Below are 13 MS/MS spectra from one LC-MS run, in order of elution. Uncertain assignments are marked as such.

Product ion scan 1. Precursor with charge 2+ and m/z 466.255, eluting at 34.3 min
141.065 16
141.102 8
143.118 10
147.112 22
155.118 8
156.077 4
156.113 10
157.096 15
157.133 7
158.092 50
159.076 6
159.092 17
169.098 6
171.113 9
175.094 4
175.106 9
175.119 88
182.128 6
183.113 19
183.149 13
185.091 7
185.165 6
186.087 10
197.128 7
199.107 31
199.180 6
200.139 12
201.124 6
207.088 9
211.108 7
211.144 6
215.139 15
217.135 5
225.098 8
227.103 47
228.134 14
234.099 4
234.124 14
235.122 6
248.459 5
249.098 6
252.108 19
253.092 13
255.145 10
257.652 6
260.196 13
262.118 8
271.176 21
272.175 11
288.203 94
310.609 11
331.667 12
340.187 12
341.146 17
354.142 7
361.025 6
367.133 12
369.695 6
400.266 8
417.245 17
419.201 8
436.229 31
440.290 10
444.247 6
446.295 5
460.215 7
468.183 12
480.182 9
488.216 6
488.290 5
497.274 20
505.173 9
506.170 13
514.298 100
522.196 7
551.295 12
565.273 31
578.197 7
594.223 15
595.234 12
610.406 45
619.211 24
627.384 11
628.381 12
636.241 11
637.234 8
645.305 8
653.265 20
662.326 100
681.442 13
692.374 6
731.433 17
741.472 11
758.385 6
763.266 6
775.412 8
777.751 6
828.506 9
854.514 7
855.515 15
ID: GVIPENFR
How sure: more likely than not
Neutral mass: 930.495 Da
Explained peaks: b2 = 157.096, y1-NH3 = 158.092, y1 = 175.119, y5²⁺ = 331.667, int(IPE) = 340.187, int(PEN) = 341.146, y3-NH3 = 419.201, y3 = 436.229, int(PENF) = 488.216, y4 = 565.273, y5-NH3 = 645.305, y5 = 662.326, y6-NH3 = 758.385, y6 = 775.412
Probably co-isolated: NATDHNLLPEIR, 3+, precursor 464.91. Ions: b2 = 186.087, y2 = 288.203, y3 = 417.245, y4 = 514.298, y5 = 627.384, b6 = 653.265, y7 = 854.514

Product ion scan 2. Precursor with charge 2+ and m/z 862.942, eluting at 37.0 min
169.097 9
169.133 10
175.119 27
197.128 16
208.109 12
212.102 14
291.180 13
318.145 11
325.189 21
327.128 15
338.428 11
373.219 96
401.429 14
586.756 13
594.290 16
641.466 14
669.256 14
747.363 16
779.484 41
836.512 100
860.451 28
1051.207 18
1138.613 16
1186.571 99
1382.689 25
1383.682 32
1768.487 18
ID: LTQPVPGGDLTASDPTR
How sure: highly likely
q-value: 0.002
Source protein: 30S ribosomal protein S15 (MMYC01_210475, A0A175VNG7)
Neutral mass: 1723.869 Da
Residues the ladder does not order: L1-Q3, P4-V5, P6-D9, T11-D14, P15-T16
Explained peaks: y1 = 175.119, b2-H2O = 197.128, int(PGG) = 212.102, b3-H2O = 325.189, int(PGGD) = 327.128, y3 = 373.219, y7 = 747.363, y8 = 860.451, y12 = 1186.571, y14 = 1382.689, y14 M+1 = 1383.682

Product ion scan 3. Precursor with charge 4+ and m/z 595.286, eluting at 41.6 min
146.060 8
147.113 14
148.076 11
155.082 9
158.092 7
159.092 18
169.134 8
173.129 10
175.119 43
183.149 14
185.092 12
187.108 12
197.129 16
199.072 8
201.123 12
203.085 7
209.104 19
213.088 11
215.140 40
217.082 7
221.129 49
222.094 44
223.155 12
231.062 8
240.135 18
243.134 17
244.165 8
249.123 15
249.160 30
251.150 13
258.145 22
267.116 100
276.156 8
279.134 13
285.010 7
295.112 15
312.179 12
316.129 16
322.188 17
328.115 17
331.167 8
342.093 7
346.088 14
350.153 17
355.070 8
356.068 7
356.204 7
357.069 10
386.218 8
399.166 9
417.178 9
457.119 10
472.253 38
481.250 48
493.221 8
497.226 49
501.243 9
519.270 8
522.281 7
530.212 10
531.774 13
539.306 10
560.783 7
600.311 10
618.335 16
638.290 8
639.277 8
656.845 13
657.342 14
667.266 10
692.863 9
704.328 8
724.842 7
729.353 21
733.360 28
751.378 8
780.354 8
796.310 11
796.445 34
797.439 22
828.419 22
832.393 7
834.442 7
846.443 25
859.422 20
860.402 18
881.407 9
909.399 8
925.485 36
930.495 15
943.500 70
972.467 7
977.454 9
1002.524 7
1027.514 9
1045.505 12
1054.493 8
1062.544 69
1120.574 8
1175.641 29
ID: no peptide assigned
Neutral mass: 2377.115 Da

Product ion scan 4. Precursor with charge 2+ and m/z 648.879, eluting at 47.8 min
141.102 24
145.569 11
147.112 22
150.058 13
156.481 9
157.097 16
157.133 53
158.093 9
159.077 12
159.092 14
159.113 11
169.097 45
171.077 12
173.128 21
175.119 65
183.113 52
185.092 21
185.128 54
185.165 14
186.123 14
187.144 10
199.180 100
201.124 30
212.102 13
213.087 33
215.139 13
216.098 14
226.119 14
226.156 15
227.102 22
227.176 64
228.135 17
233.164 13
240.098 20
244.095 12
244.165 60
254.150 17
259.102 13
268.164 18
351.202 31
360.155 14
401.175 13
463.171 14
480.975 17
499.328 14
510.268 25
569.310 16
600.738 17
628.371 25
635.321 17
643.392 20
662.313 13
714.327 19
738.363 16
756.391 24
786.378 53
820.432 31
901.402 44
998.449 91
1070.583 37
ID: ILASGNLEALAPK
How sure: more likely than not
Neutral mass: 1295.743 Da
Explained peaks: y1 = 147.112, a2 = 199.180, int(ASG) = 216.098, y2-H2O = 226.156, b2 = 227.176, y2 = 244.165, int(SGN) = 259.102, y5 = 499.328, y6 = 628.371, y11 = 1070.583

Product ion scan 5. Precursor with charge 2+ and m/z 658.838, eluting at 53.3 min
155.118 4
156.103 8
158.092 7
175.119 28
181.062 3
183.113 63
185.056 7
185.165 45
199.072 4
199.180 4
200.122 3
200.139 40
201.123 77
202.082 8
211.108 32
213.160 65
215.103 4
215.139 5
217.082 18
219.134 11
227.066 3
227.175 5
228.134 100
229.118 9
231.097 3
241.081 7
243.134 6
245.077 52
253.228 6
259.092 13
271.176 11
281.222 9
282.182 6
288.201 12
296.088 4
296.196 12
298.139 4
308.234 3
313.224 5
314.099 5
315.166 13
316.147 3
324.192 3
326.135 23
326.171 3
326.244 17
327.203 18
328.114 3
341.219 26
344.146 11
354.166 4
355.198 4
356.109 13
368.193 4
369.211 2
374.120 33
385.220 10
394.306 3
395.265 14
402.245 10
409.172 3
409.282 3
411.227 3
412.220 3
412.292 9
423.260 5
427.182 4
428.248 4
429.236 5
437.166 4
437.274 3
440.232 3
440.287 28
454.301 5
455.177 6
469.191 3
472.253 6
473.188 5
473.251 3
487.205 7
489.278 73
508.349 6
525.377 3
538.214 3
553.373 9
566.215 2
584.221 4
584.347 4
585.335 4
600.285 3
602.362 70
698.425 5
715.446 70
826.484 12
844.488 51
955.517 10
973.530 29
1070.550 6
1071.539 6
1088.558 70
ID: no peptide assigned
Neutral mass: 1315.661 Da

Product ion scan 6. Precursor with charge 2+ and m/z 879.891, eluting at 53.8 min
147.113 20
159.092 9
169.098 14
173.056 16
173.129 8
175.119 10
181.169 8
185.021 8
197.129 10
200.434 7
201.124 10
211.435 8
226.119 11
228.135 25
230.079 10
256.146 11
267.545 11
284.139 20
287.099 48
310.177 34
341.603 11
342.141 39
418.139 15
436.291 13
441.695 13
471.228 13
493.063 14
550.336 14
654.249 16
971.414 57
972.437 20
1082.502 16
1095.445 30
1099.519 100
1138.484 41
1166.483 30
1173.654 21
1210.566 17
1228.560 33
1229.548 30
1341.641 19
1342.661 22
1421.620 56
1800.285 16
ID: unidentified
Neutral mass: 1757.767 Da

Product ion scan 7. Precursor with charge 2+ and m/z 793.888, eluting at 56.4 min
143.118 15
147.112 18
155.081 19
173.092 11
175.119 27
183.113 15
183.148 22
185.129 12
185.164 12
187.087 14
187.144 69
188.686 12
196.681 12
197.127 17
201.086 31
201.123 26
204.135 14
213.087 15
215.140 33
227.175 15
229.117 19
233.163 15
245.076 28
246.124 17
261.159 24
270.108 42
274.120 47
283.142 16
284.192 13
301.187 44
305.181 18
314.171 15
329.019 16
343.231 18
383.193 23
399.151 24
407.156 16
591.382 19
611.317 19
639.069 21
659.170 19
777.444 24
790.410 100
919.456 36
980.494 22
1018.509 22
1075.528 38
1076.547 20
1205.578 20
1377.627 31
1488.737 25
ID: LPGDEGVEPELFER
How sure: highly likely
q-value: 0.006
Source protein: Molybdenum transport ATP-binding protein ModF (MMYC01_205681, A0A175W504)
Neutral mass: 1585.761 Da
Residues the ladder does not order: L1-D4, P9-E13
Explained peaks: y1 = 175.119, a2 = 183.148, int(PGD) = 270.108, b4 = 383.193, int(PGDE) = 399.151, y6 = 790.410, y7 = 919.456, y8 = 1018.509, y9 = 1075.528

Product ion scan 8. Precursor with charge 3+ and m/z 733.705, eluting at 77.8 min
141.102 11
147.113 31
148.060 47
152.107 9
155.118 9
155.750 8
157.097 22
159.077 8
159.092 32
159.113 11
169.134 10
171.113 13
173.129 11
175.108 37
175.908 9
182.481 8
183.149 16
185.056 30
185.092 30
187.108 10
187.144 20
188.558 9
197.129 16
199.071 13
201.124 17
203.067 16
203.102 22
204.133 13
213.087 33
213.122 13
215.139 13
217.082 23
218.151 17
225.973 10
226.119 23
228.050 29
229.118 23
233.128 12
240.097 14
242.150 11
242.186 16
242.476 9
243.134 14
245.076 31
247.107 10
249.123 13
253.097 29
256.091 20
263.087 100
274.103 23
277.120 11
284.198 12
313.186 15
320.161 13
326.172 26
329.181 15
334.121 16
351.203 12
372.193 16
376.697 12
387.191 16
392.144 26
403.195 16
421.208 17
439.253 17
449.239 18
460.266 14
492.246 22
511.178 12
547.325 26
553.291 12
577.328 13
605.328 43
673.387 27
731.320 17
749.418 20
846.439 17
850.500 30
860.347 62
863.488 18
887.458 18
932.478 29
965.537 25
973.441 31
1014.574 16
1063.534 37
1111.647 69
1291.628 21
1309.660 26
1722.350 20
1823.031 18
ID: unknown
Neutral mass: 2198.093 Da

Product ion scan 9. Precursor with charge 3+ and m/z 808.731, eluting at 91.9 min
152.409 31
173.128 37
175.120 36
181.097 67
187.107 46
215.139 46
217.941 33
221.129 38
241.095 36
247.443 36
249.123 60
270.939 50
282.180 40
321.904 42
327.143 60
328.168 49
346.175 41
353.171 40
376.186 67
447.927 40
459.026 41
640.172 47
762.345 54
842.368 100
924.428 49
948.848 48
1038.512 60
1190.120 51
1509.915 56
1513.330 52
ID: not identified
Neutral mass: 2423.171 Da

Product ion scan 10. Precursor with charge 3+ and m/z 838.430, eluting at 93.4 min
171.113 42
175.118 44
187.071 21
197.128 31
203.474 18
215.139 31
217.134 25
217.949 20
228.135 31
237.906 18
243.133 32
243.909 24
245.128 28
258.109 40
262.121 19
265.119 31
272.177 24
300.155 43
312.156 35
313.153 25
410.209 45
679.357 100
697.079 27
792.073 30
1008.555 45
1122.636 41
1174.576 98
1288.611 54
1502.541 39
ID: LGELESILQELNPNFHPYPFR
How sure: highly likely
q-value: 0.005
Source protein: Uncharacterized protein (x1, J3JRF3)
Neutral mass: 2512.268 Da
Residues the ladder does not order: L1-G2, L4-L11, P13-H16, P17-F20
Explained peaks: b2 = 171.113, y1 = 175.118, b3 = 300.155, y5 = 679.357, y9 = 1174.576, y10 = 1288.611

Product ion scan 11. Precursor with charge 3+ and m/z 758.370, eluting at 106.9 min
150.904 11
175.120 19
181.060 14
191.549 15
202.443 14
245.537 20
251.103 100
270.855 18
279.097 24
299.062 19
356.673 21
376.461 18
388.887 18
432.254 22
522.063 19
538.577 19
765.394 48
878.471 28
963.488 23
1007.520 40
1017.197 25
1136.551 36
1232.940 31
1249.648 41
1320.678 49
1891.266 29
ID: unassigned
Neutral mass: 2272.088 Da

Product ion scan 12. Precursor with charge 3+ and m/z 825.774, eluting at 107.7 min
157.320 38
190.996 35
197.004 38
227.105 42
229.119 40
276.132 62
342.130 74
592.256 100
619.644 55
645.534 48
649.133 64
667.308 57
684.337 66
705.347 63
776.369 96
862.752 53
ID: QSINSATLLFQLAQALALDQDSK
How sure: about even
Neutral mass: 2474.300 Da
Explained peaks: y5 = 592.256, b7-H2O = 684.337, y6 = 705.347, y7 = 776.369

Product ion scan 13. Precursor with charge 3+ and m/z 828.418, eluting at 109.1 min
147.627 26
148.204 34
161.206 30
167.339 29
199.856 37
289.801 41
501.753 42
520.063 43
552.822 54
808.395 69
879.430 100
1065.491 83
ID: YVQEQALSTIATIADAAEQAFSR
How sure: about even
Neutral mass: 2482.232 Da
Explained peaks: y7 = 808.395, y8 = 879.430, y10 = 1065.491

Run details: The sample originates from Madurella mycetomatis. Recorded for this sample: strain: MM55; material: mycelia; treatment: iron limitation; time: 7 days; medium: iron-deplete yeast nitrogen base with glucose and glutamine, pH 6.5; extract: SDS lysate, FASP tryptic digest. The peptides come from proteins digested with trypsin. Measured on Q Exactive (HCD).